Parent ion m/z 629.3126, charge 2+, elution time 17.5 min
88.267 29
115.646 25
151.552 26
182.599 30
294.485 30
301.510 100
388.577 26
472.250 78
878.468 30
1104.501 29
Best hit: ASQEVRDPAER
P(correct): 60%
Measured neutral mass: 1256.611 Da
Peak assignments: y4 at 472.250

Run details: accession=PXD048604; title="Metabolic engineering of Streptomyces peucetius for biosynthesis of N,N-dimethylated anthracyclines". Origin (species): Streptomyces peucetius subsp. caesius. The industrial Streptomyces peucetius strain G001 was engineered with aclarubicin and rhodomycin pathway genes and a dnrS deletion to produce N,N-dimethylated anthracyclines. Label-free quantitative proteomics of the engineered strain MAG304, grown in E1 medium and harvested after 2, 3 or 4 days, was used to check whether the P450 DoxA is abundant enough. The protein sample was treated with trypsin for digestion. Precursors were fragmented using HCD; instrument: Q Exactive HF.